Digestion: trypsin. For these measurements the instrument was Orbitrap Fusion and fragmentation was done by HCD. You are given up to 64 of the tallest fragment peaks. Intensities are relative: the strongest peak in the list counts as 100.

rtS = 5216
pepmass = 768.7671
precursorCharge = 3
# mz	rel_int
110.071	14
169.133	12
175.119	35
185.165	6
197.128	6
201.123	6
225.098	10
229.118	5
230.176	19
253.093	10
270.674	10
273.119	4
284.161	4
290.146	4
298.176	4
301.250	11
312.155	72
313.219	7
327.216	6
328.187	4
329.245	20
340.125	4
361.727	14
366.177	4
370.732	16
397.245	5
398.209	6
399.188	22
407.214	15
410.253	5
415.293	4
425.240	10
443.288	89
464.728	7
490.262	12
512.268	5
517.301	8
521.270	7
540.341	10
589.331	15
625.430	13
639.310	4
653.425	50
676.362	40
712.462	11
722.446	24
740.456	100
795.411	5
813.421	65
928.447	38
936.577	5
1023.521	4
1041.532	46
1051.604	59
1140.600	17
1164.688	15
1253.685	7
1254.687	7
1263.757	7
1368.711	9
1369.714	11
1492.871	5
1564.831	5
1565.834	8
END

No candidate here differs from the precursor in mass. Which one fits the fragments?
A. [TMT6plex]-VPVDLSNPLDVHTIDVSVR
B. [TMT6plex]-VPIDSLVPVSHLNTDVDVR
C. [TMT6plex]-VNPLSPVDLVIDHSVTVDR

Option: C; peptide: [TMT6plex]-VNPLSPVDLVIDHSVTVDR.

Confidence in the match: 99%
Fragment assignments: 740.456 is b5, 312.155 is int PVD, 813.421 is y7, 1051.604 is b8, 653.425 is b4, 1041.532 is y9, 676.362 is y6, 928.447 is y8, 175.119 is y1, 722.446 is b5-H2O, 399.188 is int SPVD, 1140.600 is y10, 407.214 is y7++, 589.331 is y5, 1164.688 is b9, 110.071 is Imm-H, 169.133 is int PV-CO, 490.262 is y4, 1369.714 is y12 isotope, 425.240 is int PVDL, 225.098 is int HS, 253.093 is int DH, 1368.711 is y12, 1565.834 is y14 isotope, 464.728 is y8++, 1254.687 is y11 isotope, 1253.685 is y11, 1263.757 is b10, 521.270 is y9++, 398.209 is y7-H2O++, 197.128 is int PV, 201.123 is int LS, 936.577 is b7, 795.411 is y7-H2O, 229.118 is int DL, 1564.831 is y14, 512.268 is y9-H2O++, 397.245 is int LSPV, 1023.521 is y9-H2O, 273.119 is y2-NH3, 290.146 is y2, 298.176 is int PLS, 366.177 is int IDH, 340.125 is int DHS, 284.161 is int SPV, 328.187 is int VDL